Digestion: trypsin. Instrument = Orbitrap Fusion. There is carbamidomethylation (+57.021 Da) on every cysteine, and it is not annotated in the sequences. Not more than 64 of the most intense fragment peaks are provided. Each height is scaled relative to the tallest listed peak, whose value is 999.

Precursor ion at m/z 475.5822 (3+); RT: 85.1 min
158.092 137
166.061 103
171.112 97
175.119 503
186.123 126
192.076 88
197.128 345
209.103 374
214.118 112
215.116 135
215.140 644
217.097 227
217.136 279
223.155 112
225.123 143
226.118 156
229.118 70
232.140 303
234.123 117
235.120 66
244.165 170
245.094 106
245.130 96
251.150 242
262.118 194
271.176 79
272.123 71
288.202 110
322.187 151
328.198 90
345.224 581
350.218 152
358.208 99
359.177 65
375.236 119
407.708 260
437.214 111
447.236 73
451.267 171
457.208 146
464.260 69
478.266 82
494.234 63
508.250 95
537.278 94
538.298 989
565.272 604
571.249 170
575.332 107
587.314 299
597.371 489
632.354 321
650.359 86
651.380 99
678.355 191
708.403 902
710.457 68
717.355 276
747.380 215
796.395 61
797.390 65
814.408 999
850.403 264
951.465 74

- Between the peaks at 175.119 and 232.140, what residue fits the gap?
  The residue mass of glycine (G) is 57.021, which matches the gap of 57.021.

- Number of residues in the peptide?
  It contains 14 residues.

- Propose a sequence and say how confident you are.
  1) AHLDAGLDGVMIGR, 0.99

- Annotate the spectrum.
  175.119 y1 | 232.140 y2 | 345.224 y3 | 575.332 y5 | 632.354 y6 | 747.380 y7 | 209.103 b2 | 322.187 b3 | 437.214 b4 | 508.250 b5 | 565.272 b6 | 678.355 b7 | 850.403 b9 | 158.092 y1-NH3 | 215.116 y2-NH3 | 328.198 y3-NH3 | 537.278 a6 | 650.359 a7 | 272.123 DGV internal
Another precursor seems to contribute: FNVLHPPFDNPK/3 at m/z 475.58, with 244.165 y2 | 262.118 b2 | 358.208 y3 | 717.355 y6 | 814.408 y7 | 951.465 y8